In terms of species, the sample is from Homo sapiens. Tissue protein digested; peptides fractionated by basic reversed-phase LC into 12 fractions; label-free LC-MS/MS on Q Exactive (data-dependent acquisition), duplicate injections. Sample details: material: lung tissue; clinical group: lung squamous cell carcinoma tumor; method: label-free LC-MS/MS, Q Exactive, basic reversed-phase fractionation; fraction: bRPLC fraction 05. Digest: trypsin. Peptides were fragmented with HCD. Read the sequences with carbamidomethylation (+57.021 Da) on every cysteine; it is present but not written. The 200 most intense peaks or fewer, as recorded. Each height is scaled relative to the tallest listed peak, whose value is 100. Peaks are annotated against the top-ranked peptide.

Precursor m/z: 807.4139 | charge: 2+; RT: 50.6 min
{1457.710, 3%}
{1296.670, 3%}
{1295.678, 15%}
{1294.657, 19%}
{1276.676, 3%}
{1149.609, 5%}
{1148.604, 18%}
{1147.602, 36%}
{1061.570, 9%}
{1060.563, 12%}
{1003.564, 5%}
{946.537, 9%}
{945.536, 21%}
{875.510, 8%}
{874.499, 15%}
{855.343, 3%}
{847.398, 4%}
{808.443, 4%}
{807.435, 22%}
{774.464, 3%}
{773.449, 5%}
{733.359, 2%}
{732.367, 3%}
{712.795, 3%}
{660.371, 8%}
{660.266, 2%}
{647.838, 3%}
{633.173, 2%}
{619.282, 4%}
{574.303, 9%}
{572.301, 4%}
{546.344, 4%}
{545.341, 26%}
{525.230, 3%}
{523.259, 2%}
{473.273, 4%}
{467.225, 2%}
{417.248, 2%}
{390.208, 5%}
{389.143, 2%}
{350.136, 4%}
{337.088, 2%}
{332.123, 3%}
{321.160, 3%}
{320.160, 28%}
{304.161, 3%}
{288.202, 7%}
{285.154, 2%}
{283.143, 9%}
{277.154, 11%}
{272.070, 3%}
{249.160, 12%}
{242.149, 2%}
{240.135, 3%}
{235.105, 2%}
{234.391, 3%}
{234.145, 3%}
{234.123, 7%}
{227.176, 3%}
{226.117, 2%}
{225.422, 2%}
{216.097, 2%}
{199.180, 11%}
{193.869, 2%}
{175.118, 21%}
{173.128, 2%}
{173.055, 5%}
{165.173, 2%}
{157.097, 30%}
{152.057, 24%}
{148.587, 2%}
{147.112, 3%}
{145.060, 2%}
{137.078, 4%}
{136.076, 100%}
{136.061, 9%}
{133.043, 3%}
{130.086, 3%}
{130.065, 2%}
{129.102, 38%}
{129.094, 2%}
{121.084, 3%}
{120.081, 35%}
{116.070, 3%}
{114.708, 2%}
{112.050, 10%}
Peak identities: immonium Y = 136.076; a1 = 129.102; y10 = 1147.602; immonium F = 120.081; b1 = 157.097; b2 = 320.160; y4 = 545.341; y1 = 175.118; y8 = 945.536; y11 = 1294.657; y10+i = 1148.604; y7 = 874.499; y9 = 1060.563; y10²⁺ = 574.303; y8+i = 946.537; y9+i = 1061.570; y7+i = 875.510; y5 = 660.371; y6 = 773.449; y10+2i = 1149.609; y8²⁺ = 473.273; y4+i = 546.344; FSD internal = 350.136; immonium Y+i = 137.078; y11²⁺ = 647.838; b2+i = 321.160; y12 = 1457.710; y2 = 304.161; FSD-H2O internal = 332.123; y11-H2O = 1276.676; immonium F+i = 121.084; y3 = 417.248; FS internal = 235.105; b3 = 467.225
Matches:
1. (+43.01)-LYFSDATLDKIER (99%)
Modifications: carbamylation on the N-terminus | Share of listed intensity explained: 67% | Bonds covered: 12 of 12 | From protein: Prolow-density lipoprotein receptor-related protein 1 (LRP1, Q07954) | Organism: Homo sapiens | Residues the ladder does not order: none